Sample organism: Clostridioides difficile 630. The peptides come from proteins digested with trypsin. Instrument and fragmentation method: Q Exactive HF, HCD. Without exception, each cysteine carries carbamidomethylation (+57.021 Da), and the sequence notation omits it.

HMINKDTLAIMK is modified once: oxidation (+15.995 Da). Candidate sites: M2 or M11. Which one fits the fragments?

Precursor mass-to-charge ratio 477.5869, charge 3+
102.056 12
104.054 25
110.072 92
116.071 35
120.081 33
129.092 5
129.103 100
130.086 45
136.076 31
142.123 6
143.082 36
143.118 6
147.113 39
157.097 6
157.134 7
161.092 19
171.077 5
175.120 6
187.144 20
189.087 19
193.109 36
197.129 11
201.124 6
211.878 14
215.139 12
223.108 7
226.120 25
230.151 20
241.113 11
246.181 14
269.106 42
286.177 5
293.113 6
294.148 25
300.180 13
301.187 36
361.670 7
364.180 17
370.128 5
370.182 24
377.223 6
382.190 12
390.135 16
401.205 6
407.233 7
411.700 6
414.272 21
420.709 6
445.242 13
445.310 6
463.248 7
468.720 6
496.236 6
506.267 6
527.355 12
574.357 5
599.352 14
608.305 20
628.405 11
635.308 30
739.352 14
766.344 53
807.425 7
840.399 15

Modified at M11: HMINKDTLAIM[Oxidation]K. A fit to b2 at 269.106, y2 at 294.148 and b6++ at 370.182 is obtained with M11 and not with M2.

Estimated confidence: 99%
Annotated peaks: 104.054 (imm(M)); 110.072 (imm(H)); 129.103 (y1-H2O); 130.086 (y1-NH3); 147.113 (y1); 230.151 (y2-CH4SO); 241.113 (a2); 269.106 (b2); 286.177 (TLA internal); 294.148 (y2); 361.670 (b6-NH3++); 364.180 (b3-H2O); 370.182 (b6++); 382.190 (b3); 401.205 (DTLA internal); 407.233 (y3); 411.700 (b7-H2O++); 414.272 (y4-CH4SO); 420.709 (b7++); 496.236 (b4); 527.355 (y5-CH4SO); 628.405 (y6-CH4SO); 739.352 (b6); 807.425 (y7); 840.399 (b7)